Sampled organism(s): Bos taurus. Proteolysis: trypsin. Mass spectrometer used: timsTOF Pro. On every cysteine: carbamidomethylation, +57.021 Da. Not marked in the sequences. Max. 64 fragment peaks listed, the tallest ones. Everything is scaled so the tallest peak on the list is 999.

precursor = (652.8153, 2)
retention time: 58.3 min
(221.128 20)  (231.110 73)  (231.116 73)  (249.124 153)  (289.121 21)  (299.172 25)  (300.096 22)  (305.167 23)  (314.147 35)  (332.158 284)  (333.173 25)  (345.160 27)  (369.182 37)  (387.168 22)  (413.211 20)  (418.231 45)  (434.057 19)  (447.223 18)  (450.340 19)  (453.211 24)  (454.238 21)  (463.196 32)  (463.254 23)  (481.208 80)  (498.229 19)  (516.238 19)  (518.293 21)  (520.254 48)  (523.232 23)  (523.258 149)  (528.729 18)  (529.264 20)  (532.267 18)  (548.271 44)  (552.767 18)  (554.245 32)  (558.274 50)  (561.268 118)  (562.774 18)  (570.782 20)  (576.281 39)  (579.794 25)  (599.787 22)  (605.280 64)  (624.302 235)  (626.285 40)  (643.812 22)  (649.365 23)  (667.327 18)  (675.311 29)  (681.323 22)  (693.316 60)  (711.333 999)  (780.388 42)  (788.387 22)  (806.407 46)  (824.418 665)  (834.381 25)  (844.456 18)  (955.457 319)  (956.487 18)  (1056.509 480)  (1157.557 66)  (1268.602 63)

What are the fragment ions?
[(221.128, "a2"), (231.110, "b2-H2O"), (249.124, "b2"), (332.158, "b3-H2O"), (447.223, "internal TTML"), (453.211, "a4"), (463.196, "b4-H2O"), (481.208, "b4"), (523.258, "y4"), (576.281, "b5-H2O"), (624.302, "y5"), (643.812, "prec-H2O^2"), (681.323, "b6"), (693.316, "y6-H2O"), (711.333, "y6"), (806.407, "y7-H2O"), (824.418, "y7"), (955.457, "y8"), (1056.509, "y9"), (1157.557, "y10")]

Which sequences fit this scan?
FTTMLSTFSNR (0.99)

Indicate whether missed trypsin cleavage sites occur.
Zero missed sites.

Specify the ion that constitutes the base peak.
The identity of the m/z 711.333 peak is y6: the last 6 residues (STFSNR), charge 1+.